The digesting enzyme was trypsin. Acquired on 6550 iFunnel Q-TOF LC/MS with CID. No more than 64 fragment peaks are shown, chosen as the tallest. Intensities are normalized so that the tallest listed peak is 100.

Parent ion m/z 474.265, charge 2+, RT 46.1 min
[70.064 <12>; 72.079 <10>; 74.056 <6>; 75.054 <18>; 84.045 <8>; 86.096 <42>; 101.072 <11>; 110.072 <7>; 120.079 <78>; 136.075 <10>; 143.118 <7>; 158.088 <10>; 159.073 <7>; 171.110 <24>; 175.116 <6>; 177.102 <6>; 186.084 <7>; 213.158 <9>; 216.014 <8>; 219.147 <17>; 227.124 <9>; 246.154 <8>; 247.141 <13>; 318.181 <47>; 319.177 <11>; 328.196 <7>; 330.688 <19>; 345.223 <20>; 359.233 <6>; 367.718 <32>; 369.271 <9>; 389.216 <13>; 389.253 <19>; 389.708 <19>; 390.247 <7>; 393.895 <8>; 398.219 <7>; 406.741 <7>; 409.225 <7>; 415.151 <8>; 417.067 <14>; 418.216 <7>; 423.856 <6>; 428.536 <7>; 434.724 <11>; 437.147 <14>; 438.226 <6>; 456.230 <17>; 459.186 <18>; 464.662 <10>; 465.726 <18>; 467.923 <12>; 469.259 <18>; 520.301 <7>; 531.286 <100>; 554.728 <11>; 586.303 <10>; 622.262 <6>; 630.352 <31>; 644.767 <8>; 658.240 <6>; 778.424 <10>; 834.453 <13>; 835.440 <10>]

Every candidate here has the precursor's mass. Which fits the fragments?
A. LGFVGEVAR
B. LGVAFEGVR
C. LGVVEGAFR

A - LGFVGEVAR.

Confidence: 0.90
Assignments:
175.116 y1
246.154 y2
345.223 y3
531.286 y5
630.352 y6
389.216 y7++
834.453 y8
171.110 b2
318.181 b3
328.196 y3-NH3
143.118 a2
219.147 internal FV-CO
247.141 internal FV
72.079 imm(V)
84.045 imm(E-H2O)
86.096 imm(L/I)
120.079 imm(F)